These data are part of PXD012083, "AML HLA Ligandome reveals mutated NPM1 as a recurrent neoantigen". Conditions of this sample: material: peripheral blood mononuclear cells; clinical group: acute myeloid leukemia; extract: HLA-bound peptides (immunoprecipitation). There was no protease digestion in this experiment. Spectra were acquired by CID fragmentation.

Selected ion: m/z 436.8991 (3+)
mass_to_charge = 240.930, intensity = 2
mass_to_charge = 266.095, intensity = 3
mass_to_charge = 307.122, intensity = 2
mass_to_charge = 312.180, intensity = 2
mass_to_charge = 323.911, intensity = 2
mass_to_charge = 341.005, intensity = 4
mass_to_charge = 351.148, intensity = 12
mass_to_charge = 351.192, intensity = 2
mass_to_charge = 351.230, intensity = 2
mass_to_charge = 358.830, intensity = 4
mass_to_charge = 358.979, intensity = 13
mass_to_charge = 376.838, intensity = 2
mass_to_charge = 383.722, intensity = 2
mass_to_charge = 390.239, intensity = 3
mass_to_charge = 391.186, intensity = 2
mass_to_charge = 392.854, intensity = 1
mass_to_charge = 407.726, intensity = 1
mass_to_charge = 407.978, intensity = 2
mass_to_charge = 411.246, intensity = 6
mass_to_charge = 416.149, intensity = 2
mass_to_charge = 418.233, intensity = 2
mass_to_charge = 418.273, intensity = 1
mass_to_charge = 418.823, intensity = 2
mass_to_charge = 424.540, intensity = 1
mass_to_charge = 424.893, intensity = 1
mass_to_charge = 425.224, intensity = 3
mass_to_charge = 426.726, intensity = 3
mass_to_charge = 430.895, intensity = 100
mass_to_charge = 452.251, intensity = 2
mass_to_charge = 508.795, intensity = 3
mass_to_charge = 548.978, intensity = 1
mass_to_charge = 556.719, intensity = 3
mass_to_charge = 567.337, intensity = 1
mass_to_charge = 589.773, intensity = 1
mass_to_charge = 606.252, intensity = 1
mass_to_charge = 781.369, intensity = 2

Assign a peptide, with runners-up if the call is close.
EYLHAQGVVHR - very strong

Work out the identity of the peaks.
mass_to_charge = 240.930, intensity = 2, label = n/a
mass_to_charge = 266.095, intensity = 3, label = n/a
mass_to_charge = 307.122, intensity = 2, label = n/a
mass_to_charge = 312.180, intensity = 2, label = y2
mass_to_charge = 323.911, intensity = 2, label = n/a
mass_to_charge = 341.005, intensity = 4, label = n/a
mass_to_charge = 351.148, intensity = 12, label = n/a
mass_to_charge = 351.192, intensity = 2, label = n/a
mass_to_charge = 351.230, intensity = 2, label = n/a
mass_to_charge = 358.830, intensity = 4, label = n/a
mass_to_charge = 358.979, intensity = 13, label = n/a
mass_to_charge = 376.838, intensity = 2, label = n/a
mass_to_charge = 383.722, intensity = 2, label = y7(2+)
mass_to_charge = 390.239, intensity = 3, label = n/a
mass_to_charge = 391.186, intensity = 2, label = b7-H2O(2+)
mass_to_charge = 392.854, intensity = 1, label = n/a
mass_to_charge = 407.726, intensity = 1, label = n/a
mass_to_charge = 407.978, intensity = 2, label = n/a
mass_to_charge = 411.246, intensity = 6, label = y3
mass_to_charge = 416.149, intensity = 2, label = n/a
mass_to_charge = 418.233, intensity = 2, label = n/a
mass_to_charge = 418.273, intensity = 1, label = n/a
mass_to_charge = 418.823, intensity = 2, label = n/a
mass_to_charge = 424.540, intensity = 1, label = n/a
mass_to_charge = 424.893, intensity = 1, label = n/a
mass_to_charge = 425.224, intensity = 3, label = n/a
mass_to_charge = 426.726, intensity = 3, label = n/a
mass_to_charge = 430.895, intensity = 100, label = precursor-H2O(3+)
mass_to_charge = 452.251, intensity = 2, label = y8(2+)
mass_to_charge = 508.795, intensity = 3, label = y9(2+)
mass_to_charge = 548.978, intensity = 1, label = n/a
mass_to_charge = 556.719, intensity = 3, label = n/a
mass_to_charge = 567.337, intensity = 1, label = y5
mass_to_charge = 589.773, intensity = 1, label = n/a
mass_to_charge = 606.252, intensity = 1, label = n/a
mass_to_charge = 781.369, intensity = 2, label = b7-H2O

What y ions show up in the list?
y2, y3, y5, y7, y8 and y9.

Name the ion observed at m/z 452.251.
Ion: y8(2+). m/z: 452.251. Corresponds to the last 8 residues (HAQGVVHR), charge 2+.

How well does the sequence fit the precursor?
The calculated m/z is 436.8984, so the error is +1.5 ppm.